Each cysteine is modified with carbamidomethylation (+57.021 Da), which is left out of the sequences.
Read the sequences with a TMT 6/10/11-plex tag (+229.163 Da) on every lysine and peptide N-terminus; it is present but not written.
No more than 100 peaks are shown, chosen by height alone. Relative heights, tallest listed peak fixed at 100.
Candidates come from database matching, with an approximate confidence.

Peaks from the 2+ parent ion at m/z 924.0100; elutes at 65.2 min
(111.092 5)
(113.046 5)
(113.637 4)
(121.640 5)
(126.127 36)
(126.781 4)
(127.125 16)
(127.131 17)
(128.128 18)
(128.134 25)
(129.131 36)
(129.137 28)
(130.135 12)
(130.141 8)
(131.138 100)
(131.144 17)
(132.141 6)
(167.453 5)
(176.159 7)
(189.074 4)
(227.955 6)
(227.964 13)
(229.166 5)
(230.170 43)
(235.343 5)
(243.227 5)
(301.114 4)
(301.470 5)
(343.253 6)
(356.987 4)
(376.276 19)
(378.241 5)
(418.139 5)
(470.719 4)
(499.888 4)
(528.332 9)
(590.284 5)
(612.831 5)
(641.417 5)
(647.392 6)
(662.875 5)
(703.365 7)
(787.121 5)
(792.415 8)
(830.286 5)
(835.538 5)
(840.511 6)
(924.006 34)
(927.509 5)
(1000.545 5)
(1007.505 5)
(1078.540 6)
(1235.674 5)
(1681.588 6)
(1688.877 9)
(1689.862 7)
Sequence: IANLQACAEEAAK
Probability correct: 0.99
Chemical formula: C73[13C]8H137N19[15N]2O25S; Calculated mass: 1846.0024 Da; Precursor error: +1.6 ppm; Share of listed intensity explained: 72%; Protein: Rootletin, isoform D (Root, Q9VCD1); Residues: 964-976; Protein's organism: Drosophila melanogaster; Measured neutral mass: 1846.005 Da
Peak identities: y1 = 376.276, y4 = 647.392, y7 = 1007.505, y8 = 1078.540, b1 = 343.253, b3 = 528.332, b4 = 641.417, b6 = 840.511, b7 = 1000.545, p^2+ = 924.006, tag ion = 230.170, reporter ion = 126.127, reporter ion = 127.125, reporter ion = 127.131, reporter ion = 128.128, reporter ion = 128.134, reporter ion = 129.131, reporter ion = 129.137, reporter ion = 130.135, reporter ion = 130.141, reporter ion = 131.138, reporter ion = 131.144, reporter ion isotope = 132.141

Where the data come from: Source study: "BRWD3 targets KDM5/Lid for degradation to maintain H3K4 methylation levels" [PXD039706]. Species: Drosophila melanogaster. Conditions of this sample: material: embryos; time: 18-24 h after egg laying; extract: anti-HA immunoprecipitation; mixed conditions: BRWD3-HA IP and Oregon-R control IP, 3 replicates each. The protease here was trypsin. MS2 spectra: HCD, acquired on Orbitrap Fusion.